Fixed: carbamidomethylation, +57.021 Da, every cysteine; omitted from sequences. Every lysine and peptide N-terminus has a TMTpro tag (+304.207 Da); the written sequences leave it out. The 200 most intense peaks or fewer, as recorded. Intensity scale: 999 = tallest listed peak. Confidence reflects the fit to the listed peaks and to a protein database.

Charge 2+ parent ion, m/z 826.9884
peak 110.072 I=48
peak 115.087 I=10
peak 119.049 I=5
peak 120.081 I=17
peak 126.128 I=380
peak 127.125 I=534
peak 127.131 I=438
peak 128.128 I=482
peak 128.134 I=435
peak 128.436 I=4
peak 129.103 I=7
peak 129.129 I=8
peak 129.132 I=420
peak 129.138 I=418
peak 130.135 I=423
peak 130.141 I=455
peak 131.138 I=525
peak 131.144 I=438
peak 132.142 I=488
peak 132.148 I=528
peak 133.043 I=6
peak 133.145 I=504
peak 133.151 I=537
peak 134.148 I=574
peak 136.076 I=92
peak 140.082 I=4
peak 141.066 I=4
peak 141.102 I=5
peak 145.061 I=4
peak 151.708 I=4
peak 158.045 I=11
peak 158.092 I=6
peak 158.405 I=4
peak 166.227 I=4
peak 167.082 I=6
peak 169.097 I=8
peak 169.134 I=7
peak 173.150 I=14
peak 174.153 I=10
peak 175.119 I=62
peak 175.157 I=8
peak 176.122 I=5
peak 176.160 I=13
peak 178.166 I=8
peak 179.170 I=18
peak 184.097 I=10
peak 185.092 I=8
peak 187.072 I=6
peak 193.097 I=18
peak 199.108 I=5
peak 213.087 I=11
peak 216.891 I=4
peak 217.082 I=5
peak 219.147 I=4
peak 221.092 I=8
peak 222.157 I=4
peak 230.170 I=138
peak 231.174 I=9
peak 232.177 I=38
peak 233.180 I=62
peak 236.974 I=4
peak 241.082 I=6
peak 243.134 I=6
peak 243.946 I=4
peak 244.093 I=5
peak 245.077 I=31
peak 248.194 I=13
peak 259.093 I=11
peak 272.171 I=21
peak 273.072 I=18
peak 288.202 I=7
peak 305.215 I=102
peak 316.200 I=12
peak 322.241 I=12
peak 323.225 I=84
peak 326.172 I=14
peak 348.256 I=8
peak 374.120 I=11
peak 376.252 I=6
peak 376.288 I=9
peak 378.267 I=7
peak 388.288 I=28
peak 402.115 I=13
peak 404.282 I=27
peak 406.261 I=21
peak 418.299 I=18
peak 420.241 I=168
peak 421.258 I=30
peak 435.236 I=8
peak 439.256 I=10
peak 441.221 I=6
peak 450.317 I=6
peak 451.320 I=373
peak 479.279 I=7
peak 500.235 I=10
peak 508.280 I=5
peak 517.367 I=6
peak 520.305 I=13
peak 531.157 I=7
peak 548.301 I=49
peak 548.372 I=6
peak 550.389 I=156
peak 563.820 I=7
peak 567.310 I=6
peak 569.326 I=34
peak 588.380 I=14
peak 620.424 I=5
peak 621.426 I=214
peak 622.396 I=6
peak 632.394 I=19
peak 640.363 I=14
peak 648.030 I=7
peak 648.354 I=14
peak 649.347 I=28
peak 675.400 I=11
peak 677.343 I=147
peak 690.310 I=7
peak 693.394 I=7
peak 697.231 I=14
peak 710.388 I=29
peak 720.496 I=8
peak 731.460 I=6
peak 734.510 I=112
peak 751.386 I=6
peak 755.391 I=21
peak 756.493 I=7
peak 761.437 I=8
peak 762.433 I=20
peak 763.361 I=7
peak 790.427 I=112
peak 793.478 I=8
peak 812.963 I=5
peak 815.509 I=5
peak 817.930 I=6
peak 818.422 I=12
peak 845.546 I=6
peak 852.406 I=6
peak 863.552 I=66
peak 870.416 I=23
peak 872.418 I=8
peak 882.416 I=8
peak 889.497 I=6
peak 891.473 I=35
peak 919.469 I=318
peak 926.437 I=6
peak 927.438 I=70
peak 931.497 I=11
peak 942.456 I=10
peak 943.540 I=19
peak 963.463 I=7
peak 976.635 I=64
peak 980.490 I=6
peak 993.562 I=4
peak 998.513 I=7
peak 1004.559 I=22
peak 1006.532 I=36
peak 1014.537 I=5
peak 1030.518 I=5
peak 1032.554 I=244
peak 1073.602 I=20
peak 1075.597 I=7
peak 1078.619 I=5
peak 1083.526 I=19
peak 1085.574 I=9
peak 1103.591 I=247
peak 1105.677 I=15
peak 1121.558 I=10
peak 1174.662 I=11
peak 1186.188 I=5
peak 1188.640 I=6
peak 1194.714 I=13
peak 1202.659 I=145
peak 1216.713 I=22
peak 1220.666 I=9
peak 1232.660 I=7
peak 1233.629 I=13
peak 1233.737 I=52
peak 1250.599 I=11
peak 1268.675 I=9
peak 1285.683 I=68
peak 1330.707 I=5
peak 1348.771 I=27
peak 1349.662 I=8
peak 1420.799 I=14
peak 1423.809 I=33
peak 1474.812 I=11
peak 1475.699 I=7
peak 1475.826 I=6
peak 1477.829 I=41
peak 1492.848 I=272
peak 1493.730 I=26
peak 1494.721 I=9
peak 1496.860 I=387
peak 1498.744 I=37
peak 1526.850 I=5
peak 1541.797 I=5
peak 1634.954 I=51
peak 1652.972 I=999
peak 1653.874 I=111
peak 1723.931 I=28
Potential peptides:
* DQELEIAVK - very high, 99%
Modifications: only the fixed ones | Elemental formula: C61[13C]14H127N13[15N]4O23 | Precursor mass error: -1.2 ppm | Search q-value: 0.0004 | Protein: Golgin subfamily A member 4 isoform X1 (GOLGA4, A0A9F5IXR8) | Protein positions: 2067-2075 | Observed mass: 1651.962 Da | Order not shown by the fragments: none
Peak annotations: [(451.32, "y1"), (550.39, "y2"), (621.43, "y3"), (734.51, "y4"), (863.55, "y5"), (976.64, "y6"), (1105.68, "y7"), (1233.74, "y8"), (420.24, "b1"), (548.30, "b2"), (677.34, "b3"), (790.43, "b4"), (919.47, "b5"), (1032.55, "b6"), (1103.59, "b7"), (1202.66, "b8"), (845.55, "y5-H2O"), (1216.71, "y8-NH3"), (1014.54, "b6-H2O"), (1085.57, "b7-H2O"), (520.31, "a2"), (649.35, "a3"), (762.43, "a4"), (891.47, "a5"), (1004.56, "a6"), (1075.60, "a7"), (1174.66, "a8"), (1652.97, "precursor"), (243.13, "internal EL"), (500.24, "internal QELE"), (305.22, "cleaved tag"), (126.13, "tag reporter"), (127.13, "tag reporter"), (127.13, "tag reporter"), (128.13, "tag reporter"), (128.13, "tag reporter"), (129.13, "tag reporter"), (129.13, "tag reporter"), (129.14, "tag reporter"), (130.14, "tag reporter"), (130.14, "tag reporter"), (131.14, "tag reporter"), (131.14, "tag reporter"), (132.14, "tag reporter"), (132.15, "tag reporter"), (133.15, "tag reporter"), (133.15, "tag reporter"), (134.15, "tag reporter")]

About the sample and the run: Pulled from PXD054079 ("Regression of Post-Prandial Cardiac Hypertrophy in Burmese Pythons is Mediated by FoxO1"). Biological source: Python bivittatus. Experimental condition: material: heart ventricle tissue; mixed: pooled feeding timepoints (TMT multiplex). Enzymatic digestion was performed using trypsin. Source instrument: Q Exactive HF-X. Multiply charged fragments may be listed at their singly charged m/z, since the data were charge-deconvoluted.